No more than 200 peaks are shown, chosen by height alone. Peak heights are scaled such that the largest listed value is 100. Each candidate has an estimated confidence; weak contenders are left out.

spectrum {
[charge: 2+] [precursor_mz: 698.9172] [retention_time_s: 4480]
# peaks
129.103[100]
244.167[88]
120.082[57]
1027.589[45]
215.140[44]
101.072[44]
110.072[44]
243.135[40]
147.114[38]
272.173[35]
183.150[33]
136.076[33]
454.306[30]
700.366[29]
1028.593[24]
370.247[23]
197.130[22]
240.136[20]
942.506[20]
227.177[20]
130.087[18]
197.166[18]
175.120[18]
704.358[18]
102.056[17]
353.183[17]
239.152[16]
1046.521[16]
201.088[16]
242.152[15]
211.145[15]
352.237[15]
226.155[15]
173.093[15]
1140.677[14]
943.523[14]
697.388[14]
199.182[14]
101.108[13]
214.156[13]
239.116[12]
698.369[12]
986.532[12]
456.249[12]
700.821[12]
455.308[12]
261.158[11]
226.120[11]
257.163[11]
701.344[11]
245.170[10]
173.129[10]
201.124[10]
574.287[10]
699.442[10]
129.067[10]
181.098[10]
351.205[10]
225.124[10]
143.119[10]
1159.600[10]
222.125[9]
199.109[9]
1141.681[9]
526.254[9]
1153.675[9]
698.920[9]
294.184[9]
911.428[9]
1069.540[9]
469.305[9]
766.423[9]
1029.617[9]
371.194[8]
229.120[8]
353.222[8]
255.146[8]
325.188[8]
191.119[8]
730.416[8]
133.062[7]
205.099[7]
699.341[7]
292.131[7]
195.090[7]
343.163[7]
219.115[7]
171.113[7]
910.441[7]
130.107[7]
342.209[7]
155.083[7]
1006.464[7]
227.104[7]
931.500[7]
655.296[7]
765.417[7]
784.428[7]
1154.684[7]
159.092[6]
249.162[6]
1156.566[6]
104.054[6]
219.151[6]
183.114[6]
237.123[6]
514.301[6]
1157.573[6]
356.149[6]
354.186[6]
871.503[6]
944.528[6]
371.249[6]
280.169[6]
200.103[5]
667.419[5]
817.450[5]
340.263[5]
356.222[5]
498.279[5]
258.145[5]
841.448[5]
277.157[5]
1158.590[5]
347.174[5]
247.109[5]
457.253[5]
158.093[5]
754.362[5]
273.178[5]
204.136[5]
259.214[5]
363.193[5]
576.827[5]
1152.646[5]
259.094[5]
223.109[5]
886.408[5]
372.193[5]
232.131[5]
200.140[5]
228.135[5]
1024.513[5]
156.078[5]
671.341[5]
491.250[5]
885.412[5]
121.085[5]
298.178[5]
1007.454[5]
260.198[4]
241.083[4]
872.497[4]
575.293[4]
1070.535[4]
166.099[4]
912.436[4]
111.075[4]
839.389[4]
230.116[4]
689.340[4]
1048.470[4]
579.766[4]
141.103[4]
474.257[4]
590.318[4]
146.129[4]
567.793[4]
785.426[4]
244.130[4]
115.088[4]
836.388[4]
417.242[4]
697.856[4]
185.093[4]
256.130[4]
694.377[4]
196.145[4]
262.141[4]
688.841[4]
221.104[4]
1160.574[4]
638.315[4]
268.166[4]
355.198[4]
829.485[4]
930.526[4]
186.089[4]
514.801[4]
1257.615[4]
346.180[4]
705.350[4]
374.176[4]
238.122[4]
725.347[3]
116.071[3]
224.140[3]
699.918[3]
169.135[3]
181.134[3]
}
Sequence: KQLPTVFEPLPK 99%
PTMs: none; Precursor mass error: +5.2 ppm; Matched intensity: 36%; Bond coverage: 7 of 11
Ions assigned: 101.072 is immonium Q; 101.108 is a1; 102.056 is immonium E; 120.082 is immonium F; 121.085 is immonium F M+1; 129.103 is y1-H2O; 130.087 is y1-NH3; 130.107 is y1-H2O M+1; 147.114 is y1; 226.155 is y2-H2O; 239.152 is b2-H2O; 240.136 is b2-NH3; 244.167 is y2; 245.170 is y2 M+1; 257.163 is b2; 280.169 is internal PTV-H2O; 298.178 is internal PTV; 352.237 is b3-H2O; 353.222 is b3-NH3; 370.247 is b3; 371.249 is b3 M+1; 374.176 is internal FEP; 454.306 is y4; 455.308 is y4 M+1; 514.301 is y9++; 514.801 is y9++ M+1; 574.287 is internal PTVFE; 575.293 is internal PTVFE M+1; 667.419 is b6; 671.341 is internal PTVFEP; 698.920 is precursor++; 730.416 is y6; 829.485 is y7; 943.523 is b8; 944.528 is b8 M+1; 1027.589 is y9; 1028.593 is y9 M+1; 1140.677 is y10; 1141.681 is y10 M+1; 1153.675 is b10; 1154.684 is b10 M+1

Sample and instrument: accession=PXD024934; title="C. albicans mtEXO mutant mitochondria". The biological source of the sample is Candida albicans. Sample conditions: material: isolated mitochondria; extract: FASP trypsin digest. Digestion protease: trypsin. The fragmentation method was HCD, and the measurements were made on LTQ Orbitrap Elite.